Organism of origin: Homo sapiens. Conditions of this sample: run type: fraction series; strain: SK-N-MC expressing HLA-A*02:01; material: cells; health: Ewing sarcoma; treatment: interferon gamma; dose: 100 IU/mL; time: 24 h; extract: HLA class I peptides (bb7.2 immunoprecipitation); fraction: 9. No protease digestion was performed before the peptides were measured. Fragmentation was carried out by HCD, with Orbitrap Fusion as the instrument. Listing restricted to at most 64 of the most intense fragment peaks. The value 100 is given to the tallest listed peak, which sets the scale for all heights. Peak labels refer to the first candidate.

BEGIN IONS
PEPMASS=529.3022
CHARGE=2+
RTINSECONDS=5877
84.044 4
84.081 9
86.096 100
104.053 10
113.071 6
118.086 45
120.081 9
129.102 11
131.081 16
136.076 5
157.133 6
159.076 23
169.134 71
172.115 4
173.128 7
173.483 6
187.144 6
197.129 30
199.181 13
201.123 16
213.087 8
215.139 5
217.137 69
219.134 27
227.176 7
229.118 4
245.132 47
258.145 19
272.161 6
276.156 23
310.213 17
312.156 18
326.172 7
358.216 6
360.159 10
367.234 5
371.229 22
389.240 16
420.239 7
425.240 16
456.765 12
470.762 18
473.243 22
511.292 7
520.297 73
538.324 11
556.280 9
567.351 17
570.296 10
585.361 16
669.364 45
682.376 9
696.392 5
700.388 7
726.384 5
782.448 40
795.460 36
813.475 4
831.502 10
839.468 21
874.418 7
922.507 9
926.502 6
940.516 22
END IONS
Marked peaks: 86.096: immonium L/I, 104.053: immonium M, 118.086: y1, 131.081: internal GT-28, 159.076: internal GT, 169.134: internal PV-28, 197.129: internal PV, 201.123: y2-18, 213.087: internal DP, 217.137: a2, 219.134: y2, 229.118: internal ID, 245.132: b2, 258.145: y3-18, 272.161: internal LGT, 276.156: y3, 310.213: internal PVL, 312.156: internal DPV, 326.172: internal IDP, 358.216: b3, 360.159: internal MID, 367.234: internal PVLG, 371.229: y4-18, 389.240: y4, 425.240: internal IDPV, 473.243: b4, 520.297: precursor-18^2, 567.351: y6-18, 570.296: b5, 585.361: y6, 669.364: b6, 682.376: y7-18, 700.388: y7, 782.448: b7, 795.460: y8-18, 813.475: y8, 839.468: b8, 922.507: b9-18, 926.502: y9-18, 940.516: b9
Candidate sequences:
- IMIDPVLGTV - confident, 99%
Mods: none | Mass error: +0.9 ppm | Backbone bonds with an ion: 8 of 9 | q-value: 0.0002 | Protein match: Elongation factor 2 (EEF2, P13639) | Species: Homo sapiens | Residues the ladder does not order: I1-M2